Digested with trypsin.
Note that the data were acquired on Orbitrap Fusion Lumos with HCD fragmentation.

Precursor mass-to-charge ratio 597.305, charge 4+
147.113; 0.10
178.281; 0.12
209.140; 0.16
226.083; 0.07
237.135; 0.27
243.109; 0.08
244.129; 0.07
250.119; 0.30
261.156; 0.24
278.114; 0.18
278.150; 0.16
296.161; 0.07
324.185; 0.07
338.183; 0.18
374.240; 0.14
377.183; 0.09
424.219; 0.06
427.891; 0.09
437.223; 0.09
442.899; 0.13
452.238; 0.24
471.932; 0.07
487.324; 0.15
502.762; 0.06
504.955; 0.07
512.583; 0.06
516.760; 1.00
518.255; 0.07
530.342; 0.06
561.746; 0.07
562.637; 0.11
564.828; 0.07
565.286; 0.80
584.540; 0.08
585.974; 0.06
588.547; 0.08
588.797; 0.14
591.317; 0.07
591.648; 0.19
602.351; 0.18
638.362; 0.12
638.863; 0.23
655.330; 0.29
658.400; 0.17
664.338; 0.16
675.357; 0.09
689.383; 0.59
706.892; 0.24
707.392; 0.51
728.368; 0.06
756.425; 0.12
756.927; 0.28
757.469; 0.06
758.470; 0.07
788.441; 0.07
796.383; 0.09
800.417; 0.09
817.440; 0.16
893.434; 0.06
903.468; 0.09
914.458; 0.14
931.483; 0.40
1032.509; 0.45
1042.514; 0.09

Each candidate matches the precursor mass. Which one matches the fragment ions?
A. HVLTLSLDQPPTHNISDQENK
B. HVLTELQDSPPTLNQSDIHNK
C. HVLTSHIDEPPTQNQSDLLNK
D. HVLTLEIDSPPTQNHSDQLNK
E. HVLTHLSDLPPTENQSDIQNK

Candidate C: HVLTSHIDEPPTQNQSDLLNK. Series b and y, matched ions: 4 for A, 4 for B, 19 for C, 5 for D and 6 for E.

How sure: confident
Labelled peaks: b9++ 516.760, b10++ 565.286, y6+ 689.383, b9+ 1032.509, y8+ 931.483, b12-H2O++ 655.330, b2+ 237.135, b8++ 452.238, y2+ 261.156, y5+ 602.351, b6++ 338.183, b12++ 664.338, a2+ 209.140, y7+ 817.440, int(PPT-H2O) 278.150, y4+ 487.324, y8-NH3+ 914.458, y3+ 374.240, y1+ 147.113, b6+ 675.357, y9-NH3+ 1042.514, b8+ 903.468, y7-NH3+ 800.417, int(QN) 243.109, b7+ 788.441, int(PPT) 296.161, y2-NH3+ 244.129, int(PPTQ) 424.219, b13++ 728.368
Probably co-isolated: NYVHFAATQVQNRIK (3+, m/z 596.99): b2+ 278.114, b3+ 377.183, y4+ 530.342, y5+ 658.400, y6+ 757.469